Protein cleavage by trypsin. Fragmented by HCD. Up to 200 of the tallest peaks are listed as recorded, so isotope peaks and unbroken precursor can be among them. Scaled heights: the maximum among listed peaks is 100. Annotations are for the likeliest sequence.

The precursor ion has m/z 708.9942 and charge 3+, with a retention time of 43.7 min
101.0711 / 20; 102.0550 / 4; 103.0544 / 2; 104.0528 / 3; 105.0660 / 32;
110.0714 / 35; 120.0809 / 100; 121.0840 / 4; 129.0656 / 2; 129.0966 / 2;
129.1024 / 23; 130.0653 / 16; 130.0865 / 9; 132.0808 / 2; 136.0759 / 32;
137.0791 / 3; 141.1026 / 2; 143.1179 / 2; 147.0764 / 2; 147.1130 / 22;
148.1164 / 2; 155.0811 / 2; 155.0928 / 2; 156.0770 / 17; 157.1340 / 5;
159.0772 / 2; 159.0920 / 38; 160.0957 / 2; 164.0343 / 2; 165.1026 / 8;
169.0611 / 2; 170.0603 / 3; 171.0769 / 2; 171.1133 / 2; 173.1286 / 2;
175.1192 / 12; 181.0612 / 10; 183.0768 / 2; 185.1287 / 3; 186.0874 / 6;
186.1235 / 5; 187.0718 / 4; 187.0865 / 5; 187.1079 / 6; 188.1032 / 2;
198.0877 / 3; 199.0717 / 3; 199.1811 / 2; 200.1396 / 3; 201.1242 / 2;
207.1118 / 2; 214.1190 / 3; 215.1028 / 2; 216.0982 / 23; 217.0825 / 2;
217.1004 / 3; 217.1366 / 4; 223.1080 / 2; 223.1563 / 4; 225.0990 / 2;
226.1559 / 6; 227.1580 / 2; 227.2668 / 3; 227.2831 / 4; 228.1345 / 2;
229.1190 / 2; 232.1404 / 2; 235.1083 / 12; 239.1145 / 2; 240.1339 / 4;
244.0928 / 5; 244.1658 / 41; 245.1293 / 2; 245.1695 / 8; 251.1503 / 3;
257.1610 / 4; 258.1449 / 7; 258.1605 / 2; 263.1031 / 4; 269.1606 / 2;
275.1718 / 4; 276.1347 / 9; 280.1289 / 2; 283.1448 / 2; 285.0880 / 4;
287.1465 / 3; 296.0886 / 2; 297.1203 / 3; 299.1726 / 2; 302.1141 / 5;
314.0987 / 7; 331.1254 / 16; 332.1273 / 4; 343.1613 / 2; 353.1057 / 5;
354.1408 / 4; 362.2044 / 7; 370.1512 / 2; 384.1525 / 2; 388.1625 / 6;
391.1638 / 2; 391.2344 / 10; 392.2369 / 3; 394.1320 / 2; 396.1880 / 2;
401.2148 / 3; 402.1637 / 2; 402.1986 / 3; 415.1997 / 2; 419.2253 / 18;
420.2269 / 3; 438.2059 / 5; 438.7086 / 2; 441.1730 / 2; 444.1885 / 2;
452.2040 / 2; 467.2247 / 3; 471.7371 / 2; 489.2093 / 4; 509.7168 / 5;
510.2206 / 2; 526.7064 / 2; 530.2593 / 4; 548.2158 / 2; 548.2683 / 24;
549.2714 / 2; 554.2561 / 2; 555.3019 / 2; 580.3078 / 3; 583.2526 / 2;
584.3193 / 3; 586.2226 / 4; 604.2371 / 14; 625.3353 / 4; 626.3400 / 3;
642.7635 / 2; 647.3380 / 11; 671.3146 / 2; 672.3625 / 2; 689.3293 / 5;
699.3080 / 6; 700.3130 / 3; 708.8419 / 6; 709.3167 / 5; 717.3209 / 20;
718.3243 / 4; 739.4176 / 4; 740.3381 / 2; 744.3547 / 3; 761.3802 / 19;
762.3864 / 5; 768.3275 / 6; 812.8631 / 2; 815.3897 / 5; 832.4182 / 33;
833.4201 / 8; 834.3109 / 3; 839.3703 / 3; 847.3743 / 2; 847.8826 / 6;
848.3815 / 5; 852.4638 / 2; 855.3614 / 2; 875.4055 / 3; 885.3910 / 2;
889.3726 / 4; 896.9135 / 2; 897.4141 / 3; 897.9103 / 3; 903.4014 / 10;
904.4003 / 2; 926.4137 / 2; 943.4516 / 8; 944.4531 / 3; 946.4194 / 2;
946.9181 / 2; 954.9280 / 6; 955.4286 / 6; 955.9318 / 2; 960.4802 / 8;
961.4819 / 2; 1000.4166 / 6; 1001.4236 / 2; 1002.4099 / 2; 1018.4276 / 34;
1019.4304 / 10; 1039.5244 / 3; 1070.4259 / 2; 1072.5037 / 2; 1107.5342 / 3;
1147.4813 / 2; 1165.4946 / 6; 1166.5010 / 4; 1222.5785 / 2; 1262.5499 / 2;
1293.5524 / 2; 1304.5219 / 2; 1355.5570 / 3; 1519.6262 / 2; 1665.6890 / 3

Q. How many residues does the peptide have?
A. Peptide length = 18 residues.

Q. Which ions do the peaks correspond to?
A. 147.11: y1+, 275.17: y2+, 362.20: y3+, 419.23: y4+, 548.27: y5+, 647.34: y6+, 761.38: y7+, 832.42: y8+, 960.48: y9+, 1222.58: y11+, 388.16: b3+, 489.21: b4+, 604.24: b5+, 717.32: b6+, 903.40: b7+, 452.20: b7++, 1018.43: b8+, 509.72: b8++, 1165.49: b9+, 583.25: b9++, 1293.55: b10+, 129.10: y1-H2O+, 130.09: y1-NH3+, 257.16: y2-H2O+, 258.14: y2-NH3+, 401.21: y4-H2O+, 402.20: y4-NH3+, 530.26: y5-H2O+, 744.35: y7-NH3+, 815.39: y8-NH3+, 943.45: y9-NH3+, 471.74: y9-H2O++, 370.15: b3-H2O+, 586.22: b5-H2O+, 699.31: b6-H2O+, 885.39: b7-H2O+, 1000.42: b8-H2O+, 1147.48: b9-H2O+, 223.11: a2+, 689.33: a6+, 875.41: a7+, 159.08: int. EG-CO, 169.06: int. EG-H2O, 186.09: int. AN, 186.12: int. NV-CO, 187.07: int. EG, 188.10: int. SQ-CO, 198.09: int. SQ-H2O, 199.07: int. TD-H2O, 201.12: int. DL-CO, 214.12: int. NV, 216.10: int. SQ, 217.08: int. TD, 225.10: int. SH, 229.12: int. DL, 235.11: int. DF-CO, 239.11: int. HT, 263.10: int. DF, 276.13: int. FQ, 302.11: int. WD, 343.16: int. NVE, 354.14: int. HTD, 391.16: int. DFQ, 402.16: int. EGSQ, 415.20: int. DLW, 441.17: int. SHTD, 467.22: int. HTDL, 101.07: immonium Q, 102.06: immonium E, 110.07: immonium H, 120.08: immonium F, 136.08: immonium Y, 159.09: immonium W, 121.08: immonium F M+1, 137.08: immonium Y M+1, 148.12: y1+ M+1, 160.10: immonium W M+1, 217.10: int. SQ M+1, 420.23: y4+ M+1, 510.22: b8++ M+1, 549.27: y5+ M+1, 700.31: b6-H2O+ M+1, 718.32: b6+ M+1, 762.39: y7+ M+1, 833.42: y8+ M+1, 904.40: b7+ M+1, 944.45: y9-NH3+ M+1, 961.48: y9+ M+1, 1001.42: b8-H2O+ M+1, 1019.43: b8+ M+1, 1166.50: b9+ M+1

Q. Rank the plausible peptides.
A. YSHTDLWDFQANVEGSQK
Match probability: 99%
Competing matches: n/a